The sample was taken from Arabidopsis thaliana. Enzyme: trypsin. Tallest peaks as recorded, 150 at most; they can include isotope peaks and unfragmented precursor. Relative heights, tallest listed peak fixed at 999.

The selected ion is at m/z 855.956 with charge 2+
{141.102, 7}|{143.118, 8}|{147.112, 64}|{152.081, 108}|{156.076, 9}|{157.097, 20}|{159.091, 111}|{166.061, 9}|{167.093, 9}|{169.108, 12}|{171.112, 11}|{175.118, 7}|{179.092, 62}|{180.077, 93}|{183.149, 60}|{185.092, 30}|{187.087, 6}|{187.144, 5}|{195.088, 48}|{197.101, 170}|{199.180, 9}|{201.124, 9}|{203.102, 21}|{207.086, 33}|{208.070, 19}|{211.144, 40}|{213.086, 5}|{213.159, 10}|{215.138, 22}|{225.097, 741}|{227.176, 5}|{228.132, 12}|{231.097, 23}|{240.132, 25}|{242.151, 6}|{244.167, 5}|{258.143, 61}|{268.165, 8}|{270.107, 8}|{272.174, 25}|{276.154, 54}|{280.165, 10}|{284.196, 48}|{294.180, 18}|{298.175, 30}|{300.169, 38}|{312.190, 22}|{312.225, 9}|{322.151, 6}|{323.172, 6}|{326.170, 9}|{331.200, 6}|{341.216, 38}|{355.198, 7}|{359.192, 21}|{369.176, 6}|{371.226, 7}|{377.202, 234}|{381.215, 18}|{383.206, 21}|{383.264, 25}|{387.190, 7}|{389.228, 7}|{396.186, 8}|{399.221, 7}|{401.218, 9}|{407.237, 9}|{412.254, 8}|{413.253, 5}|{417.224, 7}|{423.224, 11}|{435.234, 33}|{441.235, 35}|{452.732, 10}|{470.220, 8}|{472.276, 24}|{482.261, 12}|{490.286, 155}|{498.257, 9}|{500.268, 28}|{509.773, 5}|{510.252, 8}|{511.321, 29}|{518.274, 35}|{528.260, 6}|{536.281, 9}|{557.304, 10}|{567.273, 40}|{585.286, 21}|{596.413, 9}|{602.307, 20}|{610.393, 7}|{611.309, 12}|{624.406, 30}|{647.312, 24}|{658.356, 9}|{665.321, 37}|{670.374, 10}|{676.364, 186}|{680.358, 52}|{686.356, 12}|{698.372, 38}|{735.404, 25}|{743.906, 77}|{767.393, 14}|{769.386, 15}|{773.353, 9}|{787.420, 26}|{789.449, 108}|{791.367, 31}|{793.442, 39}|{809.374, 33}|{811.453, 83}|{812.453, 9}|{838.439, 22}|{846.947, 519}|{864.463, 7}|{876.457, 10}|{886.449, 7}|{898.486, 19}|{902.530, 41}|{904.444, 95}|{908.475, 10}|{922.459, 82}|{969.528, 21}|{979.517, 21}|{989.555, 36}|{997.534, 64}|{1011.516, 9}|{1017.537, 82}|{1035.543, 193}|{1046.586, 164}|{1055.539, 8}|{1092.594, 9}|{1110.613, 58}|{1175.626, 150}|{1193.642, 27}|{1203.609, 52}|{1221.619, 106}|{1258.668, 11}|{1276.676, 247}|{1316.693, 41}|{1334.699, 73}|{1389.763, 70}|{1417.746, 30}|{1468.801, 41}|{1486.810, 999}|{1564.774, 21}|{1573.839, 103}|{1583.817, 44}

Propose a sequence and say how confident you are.
1) HSPLTEGSILWITEK: 99%

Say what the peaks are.
147.112 y1 | 157.097 SP-CO internal | 159.091 imm W | 183.149 PL-CO internal | 185.092 SP internal | 187.144 LT-CO internal | 197.101 a2 | 199.180 IL-CO internal | 201.124 SI internal | 203.102 TE-CO internal | 207.086 b2-H2O | 211.144 PL internal | 213.086 TE-H2O internal | 215.138 LT internal | 225.097 b2 | 227.176 IL internal | 231.097 TE internal | 258.143 y2-H2O | 272.174 LW-CO internal | 276.154 y2 | 280.165 SPL-H2O internal | 294.180 PLT-H2O internal | 298.175 SPL internal | 300.169 LW internal | 312.190 PLT internal | 322.151 b3 | 359.192 y3-H2O | 371.226 GSIL internal | 377.202 y3 | 383.206 WIT-H2O internal | 396.186 b8-H2O++ | 399.221 SPLT internal | 401.218 WIT internal | 407.237 a4 | 413.253 ILW internal | 417.224 b4-H2O | 435.234 b4 | 441.235 PLTE internal | 452.732 b9-H2O++ | 472.276 y4-H2O | 490.286 y4 | 498.257 PLTEG internal | 518.274 b10++ | 536.281 b5 | 585.286 PLTEGS internal | 602.307 b11-H2O++ | 611.309 b11++ | 647.312 b6-H2O | 658.356 y5-H2O | 665.321 b6 | 676.364 y5 | 735.404 y13-NH3++ | 743.906 y13++ | 787.420 y14++ | 789.449 y6 | 791.367 b8-H2O | 809.374 b8 | 846.947 parent-H2O++ | 902.530 y7 | 904.444 b9-H2O | 922.459 b9 | 989.555 y8 | 1017.537 b10-H2O | 1035.543 b10 | 1046.586 y9 | 1175.626 y10 | 1203.609 b11-H2O | 1221.619 b11 | 1258.668 y11-H2O | 1276.676 y11 | 1316.693 b12-H2O | 1334.699 b12 | 1389.763 y12 | 1417.746 b13-H2O | 1468.801 y13-H2O | 1486.810 y13 | 1573.839 y14

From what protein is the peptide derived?
H/ACA ribonucleoprotein complex non-core subunit NAF1 (AT9943_LOCUS229, A0A7G2DTZ7), residues 387 to 401; it is shared, with other genes numbering 3.

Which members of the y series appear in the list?
y1, y2, y3, y4, y5, y6, y7, y8, y9, y10, y11, y12, y13 and y14.

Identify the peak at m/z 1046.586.
The ion at m/z 1046.586 is y9, corresponding to the last 9 residues (GSILWITEK), charge 1+.

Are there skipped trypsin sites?
No missed sites.